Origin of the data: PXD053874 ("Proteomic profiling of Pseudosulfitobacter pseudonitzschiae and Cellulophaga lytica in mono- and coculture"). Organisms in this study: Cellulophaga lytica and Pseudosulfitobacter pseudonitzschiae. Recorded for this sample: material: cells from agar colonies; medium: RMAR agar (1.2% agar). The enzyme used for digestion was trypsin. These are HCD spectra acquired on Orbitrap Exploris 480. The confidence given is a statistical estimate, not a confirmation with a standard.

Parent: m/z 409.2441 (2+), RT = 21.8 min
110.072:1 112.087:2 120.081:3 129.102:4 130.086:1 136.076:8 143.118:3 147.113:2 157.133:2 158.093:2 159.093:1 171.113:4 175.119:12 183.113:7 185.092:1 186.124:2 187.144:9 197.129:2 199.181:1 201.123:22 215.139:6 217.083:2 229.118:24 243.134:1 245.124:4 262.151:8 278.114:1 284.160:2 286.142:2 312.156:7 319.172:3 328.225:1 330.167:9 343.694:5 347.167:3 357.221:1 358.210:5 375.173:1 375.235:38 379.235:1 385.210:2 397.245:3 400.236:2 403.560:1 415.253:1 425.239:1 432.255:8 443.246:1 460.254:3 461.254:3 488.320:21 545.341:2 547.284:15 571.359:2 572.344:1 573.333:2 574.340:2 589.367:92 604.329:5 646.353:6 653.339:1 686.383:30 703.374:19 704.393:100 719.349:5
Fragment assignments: y1 (175.12); y2 (262.15); y3 (375.24); y4 (488.32); y5 (589.37); y6 (704.39); b2 (229.12); b3 (330.17); b4 (443.25); y1-17 (158.09); y2-17 (245.12); y3-18 (357.22); y3-17 (358.21); y5-18 (571.36); y5-17 (572.34); y6-18 (686.38); y6-18^2+ (343.69); b3-18 (312.16); b4-18 (425.24); a2 (201.12); a4 (415.25); parent-18^2+ (400.24); internal TI-28 (187.14); internal TI-18 (197.13); internal TI (215.14); internal DT (217.08); internal TIL (328.23); immonium R-17 (112.09)
Peptide call: IDTILSR [0.99]
PTMs: none; Calculated monoisotopic mass: 816.4705 Da; Precursor mass error: +3.8 ppm; Protein match: Glycine--tRNA ligase (glyQS, F0RFH7); Protein's organism: Cellulophaga lytica; Order taken from the database: none